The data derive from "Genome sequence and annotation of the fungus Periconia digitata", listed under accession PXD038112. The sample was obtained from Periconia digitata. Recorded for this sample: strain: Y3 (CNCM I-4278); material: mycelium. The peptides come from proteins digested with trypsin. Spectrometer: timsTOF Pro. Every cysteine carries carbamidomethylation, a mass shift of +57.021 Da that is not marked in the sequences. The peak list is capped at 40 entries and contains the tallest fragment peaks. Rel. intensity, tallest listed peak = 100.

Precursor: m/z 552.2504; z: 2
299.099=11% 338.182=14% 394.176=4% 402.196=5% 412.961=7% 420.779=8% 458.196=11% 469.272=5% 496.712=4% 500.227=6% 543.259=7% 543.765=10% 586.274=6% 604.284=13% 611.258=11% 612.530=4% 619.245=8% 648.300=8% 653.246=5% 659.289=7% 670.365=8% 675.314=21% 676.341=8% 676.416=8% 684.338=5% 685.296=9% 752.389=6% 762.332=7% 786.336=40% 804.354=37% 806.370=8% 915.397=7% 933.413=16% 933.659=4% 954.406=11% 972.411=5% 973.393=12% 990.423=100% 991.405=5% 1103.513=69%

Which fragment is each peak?
338.182 → y2 +YR
604.284 → y4 +EH
675.314 → y5 +A
804.354 → y6 +E
933.413 → y7 +E
990.423 → y8 +G
500.227 → b5
586.274 → y4-18
394.176 → y6-17^2
915.397 → y7-18
458.196 → y7-18^2
972.411 → y8-18
973.393 → y8-17
611.258 → b6-18
543.259 → prec-18^2
1103.513 → prec

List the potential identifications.
LGEEAEHYR - 99%

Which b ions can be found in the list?
b5.